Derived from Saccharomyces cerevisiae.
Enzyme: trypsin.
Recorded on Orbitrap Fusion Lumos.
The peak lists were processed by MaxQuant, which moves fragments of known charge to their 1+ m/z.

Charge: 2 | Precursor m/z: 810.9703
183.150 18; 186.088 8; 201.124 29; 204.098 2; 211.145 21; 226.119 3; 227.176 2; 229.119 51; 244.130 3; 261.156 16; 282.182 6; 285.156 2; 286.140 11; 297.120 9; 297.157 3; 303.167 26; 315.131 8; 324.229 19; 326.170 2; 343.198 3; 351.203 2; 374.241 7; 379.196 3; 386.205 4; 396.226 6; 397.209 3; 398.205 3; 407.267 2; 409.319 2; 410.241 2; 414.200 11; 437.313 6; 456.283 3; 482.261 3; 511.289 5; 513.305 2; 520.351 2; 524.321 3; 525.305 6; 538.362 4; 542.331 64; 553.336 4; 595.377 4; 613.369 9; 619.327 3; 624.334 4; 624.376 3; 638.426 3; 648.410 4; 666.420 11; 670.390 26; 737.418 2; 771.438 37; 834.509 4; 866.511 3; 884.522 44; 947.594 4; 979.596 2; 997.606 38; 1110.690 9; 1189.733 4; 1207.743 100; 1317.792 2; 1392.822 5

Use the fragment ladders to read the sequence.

At charge 2+, a precursor m/z of 810.9703 gives a neutral mass of 1619.926 Da.

Reading the y ions from the C-terminus, with water plus a proton (19.018) as the start:
y2 261.156: +242.138 = a gap consistent with E + L/I, or K + N
y3 374.241: +113.085 = L/I
y5 542.331: +168.090 = a gap consistent with A + P
y6 613.369: +71.038 = A
y7 670.390: +57.021 = G
y8 771.438: +101.048 = T
y9 884.522: +113.084 = L/I
y10 997.606: +113.084 = L/I
y11 1110.690: +113.084 = L/I
y12 1207.743: +97.053 = P
y14 1392.822: +185.079 = a gap consistent with A + N, or G + Q
The gap from the last y ion to the whole peptide (MH+) is 228.11, which corresponds to a gap consistent with D + L/I, or E + V, or M + P

b series, reading in from the N-terminus, initial value a proton (1.007):
b2 229.119: +228.112 = a gap consistent with D + L/I, or E + V, or M + P
b3 286.140: +57.021 = G
b4 414.200: +128.060 = Q
b6 624.334: +210.134 = a gap consistent with L/I + P
b7 737.418: +113.084 = L/I

These singly charged ions give only part of the sequence: <gap 228.112>GQPLLLTGA<gap 168.090>L<gap 242.138>. Read L as L or I.

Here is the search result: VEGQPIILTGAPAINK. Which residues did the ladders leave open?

228.112 Da is VE, whose residues add up to 228.111.
168.090 Da is PA, whose residues add up to 168.090.
242.138 Da is NK, whose residues add up to 242.138.
Total: 1619.925 Da calculated, 1619.926 Da from the precursor.

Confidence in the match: 99%
Peak annotations: y12 at 1207.743; y5 at 542.331; b2 at 229.119; y9 at 884.522; y10 at 997.606; y8 at 771.438; a2 at 201.124; y7 at 670.390; internal-PI at 211.145; internal-PII at 324.229; internal-PI-CO at 183.150; y2 at 261.156; b4 at 414.200; b3 at 286.140; internal-EGQ-H2O at 297.120; y11 at 1110.690; y6 at 613.369; internal-GQ at 186.088; internal-EGQ at 315.131; y3 at 374.241; internal-GQPI at 396.226; internal-PIIL at 437.313; y5-NH3 at 525.305; internal-PAI at 282.182; y14 at 1392.822; y12-H2O at 1189.733; b6 at 624.334; a4 at 386.205; internal-PIILT at 538.362; internal-QP at 226.119; y2-NH3 at 244.130; internal-LTGA at 343.198; y9-H2O at 866.511; internal-GAPA at 297.157; b7 at 737.418; y13-H2O at 1317.792; y10-H2O at 979.596; internal-II at 227.176